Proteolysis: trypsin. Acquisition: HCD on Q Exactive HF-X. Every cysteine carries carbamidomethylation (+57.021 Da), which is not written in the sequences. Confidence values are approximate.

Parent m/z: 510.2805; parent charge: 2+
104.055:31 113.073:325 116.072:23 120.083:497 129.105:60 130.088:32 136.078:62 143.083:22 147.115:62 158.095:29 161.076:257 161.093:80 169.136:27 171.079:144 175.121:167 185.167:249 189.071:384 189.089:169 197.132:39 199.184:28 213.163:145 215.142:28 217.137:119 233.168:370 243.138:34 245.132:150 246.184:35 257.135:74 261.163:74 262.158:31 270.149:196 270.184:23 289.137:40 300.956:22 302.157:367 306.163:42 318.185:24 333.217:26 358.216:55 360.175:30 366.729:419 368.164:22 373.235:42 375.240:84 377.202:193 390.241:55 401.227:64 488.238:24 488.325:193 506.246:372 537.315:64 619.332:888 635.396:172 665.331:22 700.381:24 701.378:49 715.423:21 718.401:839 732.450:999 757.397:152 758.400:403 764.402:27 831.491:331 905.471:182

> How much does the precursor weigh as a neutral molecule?
With 1.00728 as the proton mass, (m/z − 1.00728) × 2 = 1018.546 Da.

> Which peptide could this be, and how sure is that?
GMIVLEAMR
Match probability: 99%
Next best: nothing close

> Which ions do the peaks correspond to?
619.332 y5, 718.401 y6, 189.071 b2, 506.246 y4, 302.157 b3, 831.491 y7, 161.076 a2, 185.167 internal IV-CO, 377.202 y3, 175.121 y1, 213.163 internal IV, 401.227 b4, 701.378 y6-NH3, 306.163 y2, 289.137 y2-NH3, 243.138 internal LE, 104.055 imm. M, 360.175 y3-NH3, 158.095 y1-NH3, 215.142 internal LE-CO, 488.238 y4-H2O
Likely interfering peptide: LFGYFGSVK (2+), giving 147.115 y1, 246.184 y2, 261.163 b2, 318.185 b3, 333.217 y3, 390.241 y4, 700.381 y6, 757.397 y7